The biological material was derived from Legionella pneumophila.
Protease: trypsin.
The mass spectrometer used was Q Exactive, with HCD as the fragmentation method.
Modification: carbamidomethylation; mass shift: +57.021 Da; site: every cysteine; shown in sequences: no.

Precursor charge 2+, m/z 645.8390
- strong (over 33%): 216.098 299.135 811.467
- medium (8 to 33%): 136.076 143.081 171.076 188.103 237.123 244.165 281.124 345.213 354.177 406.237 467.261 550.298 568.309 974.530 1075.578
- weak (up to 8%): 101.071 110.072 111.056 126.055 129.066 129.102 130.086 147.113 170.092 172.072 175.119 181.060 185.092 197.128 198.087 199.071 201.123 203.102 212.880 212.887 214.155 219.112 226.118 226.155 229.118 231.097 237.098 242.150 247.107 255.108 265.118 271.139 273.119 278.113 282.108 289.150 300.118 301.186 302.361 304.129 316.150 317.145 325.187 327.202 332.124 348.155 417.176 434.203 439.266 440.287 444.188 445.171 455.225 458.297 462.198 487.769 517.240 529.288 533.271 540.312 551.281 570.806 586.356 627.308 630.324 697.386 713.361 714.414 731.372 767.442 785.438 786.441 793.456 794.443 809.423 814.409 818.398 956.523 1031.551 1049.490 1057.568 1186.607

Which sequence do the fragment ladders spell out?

The precursor at m/z 645.8390 with charge 2+ has a neutral mass of 1289.663 Da.

From the C-terminus, the y series, with water plus one proton (19.018) as its origin:
y1 147.113: +128.095 = K
y2 244.165: +97.052 = P
y3 345.213: +101.048 = T
y4 458.297: +113.084 = L/I
y5 586.356: +128.059 = Q
y6 714.414: +128.058 = Q
y7 811.467: +97.053 = P
y8 974.530: +163.063 = Y
y9 1075.578: +101.048 = T
What is left from the last y ion to MH+: 215.09 = a gap, perhaps N + T, or Q + S

Here is the b series, read from the N-terminus and starting from a proton (1.007):
b2 216.098: +215.091 = a gap, perhaps N + T, or Q + S
b3 317.145: +101.047 = T

So far the sequence reads (215.091 Da)TYPQQLTPK, with masses in place of the unread parts. Read L as L or I.

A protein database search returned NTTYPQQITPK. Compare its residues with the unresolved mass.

NT weighs 215.091, for the gap of 215.091.
The peptide's calculated mass is 1289.662 Da.

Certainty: firm
Assigned peaks: immonium Q (101.071) | y(1)-H2O (129.102) | y(1)-NH3 (130.086) | immonium Y (136.076) | y(1) (147.113) | int(TT-H2O) (185.092) | a(2) (188.103) | b(2)-H2O (198.087) | b(2)-NH3 (199.071) | int(TT) (203.102) | int(QI-CO) (214.155) | b(2) (216.098) | int(PQ) (226.118) | y(2)-H2O (226.155) | int(TY-CO) (237.123) | int(QI) (242.150) | y(2) (244.165) | int(TY-H2O) (247.107) | int(TY) (265.118) | a(3) (289.150) | b(3)-H2O (299.135) | b(3)-NH3 (300.118) | b(3) (317.145) | y(3)-H2O (327.202) | y(3) (345.213) | int(PQQ) (354.177) | y(7)++ (406.237) | y(4)-H2O (440.287) | y(4) (458.297) | b(4)-H2O (462.198) | int(PQQI) (467.261) | y(8)++ (487.769) | int(YPQQ) (517.240) | y(9)-H2O++ (529.288) | int(PQQIT) (568.309) | y(5) (586.356) | y(6)-NH3 (697.386) | y(6) (714.414) | y(7)-H2O (793.456) | y(7)-NH3 (794.443) | y(7) (811.467) | y(8)-H2O (956.523) | y(8) (974.530) | y(9)-H2O (1057.568) | y(9) (1075.578)